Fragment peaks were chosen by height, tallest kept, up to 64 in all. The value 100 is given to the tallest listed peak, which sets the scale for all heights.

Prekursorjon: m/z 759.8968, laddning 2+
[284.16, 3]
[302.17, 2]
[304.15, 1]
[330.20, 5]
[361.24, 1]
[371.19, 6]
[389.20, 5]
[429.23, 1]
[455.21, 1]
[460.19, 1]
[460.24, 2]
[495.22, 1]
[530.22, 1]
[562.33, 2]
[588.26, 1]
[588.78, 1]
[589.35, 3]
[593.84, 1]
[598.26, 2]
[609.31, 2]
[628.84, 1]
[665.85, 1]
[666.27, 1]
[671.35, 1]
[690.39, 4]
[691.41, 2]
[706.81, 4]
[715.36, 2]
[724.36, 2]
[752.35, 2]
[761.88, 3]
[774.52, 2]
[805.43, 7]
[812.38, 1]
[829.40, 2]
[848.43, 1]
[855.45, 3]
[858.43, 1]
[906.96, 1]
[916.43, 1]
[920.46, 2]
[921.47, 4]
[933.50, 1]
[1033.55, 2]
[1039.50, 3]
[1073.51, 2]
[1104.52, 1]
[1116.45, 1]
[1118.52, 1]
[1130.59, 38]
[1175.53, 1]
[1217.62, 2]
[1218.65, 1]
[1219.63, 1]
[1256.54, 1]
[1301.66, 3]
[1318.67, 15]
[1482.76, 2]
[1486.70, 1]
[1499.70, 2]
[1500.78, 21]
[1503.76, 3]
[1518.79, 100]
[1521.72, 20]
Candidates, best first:
1. SLTSPLDDTEVK[hydroxyisobutyryl]K (85%)
2. SLTSPLDDTEVKK[hydroxyisobutyryl] (5%)
Localization is not certain.
Mods: hydroxyisobutyrylation on K12
Formula: C65H111N15O26
Calculated mass: 1517.7825 Da
Mass error: -2.3 ppm
Share of listed intensity explained: 62%
Cleavages seen: 9 of 12
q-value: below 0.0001
From protein: Vesicle-associated membrane protein-associated protein B (Vapb, Q9QY76)
Location: 156-168
Observed mass: 1517.779 Da
Residues whose order the peaks leave open: S1-L2, E10-V11, K12-K13
Fragment ions, assuming the first:
1518.79,p+
1130.59,y9+
1318.67,y11+
805.43,y6+
371.19,b4-H2O+
389.20,b4+
690.39,y5+
284.16,b3-H2O+
1301.66,y11-NH3+
589.35,y4+
302.17,b3+
920.46,y7+
1033.55,y8+
1217.62,y10+
609.31,y10++
829.40,b8+
361.24,y2+

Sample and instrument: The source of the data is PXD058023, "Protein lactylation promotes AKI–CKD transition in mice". Organism: Mus musculus. Sample details: material: kidney. Proteins were proteolysed with trypsin. Instrument | timsTOF Pro. Note that fragments of known charge are reported as if singly charged.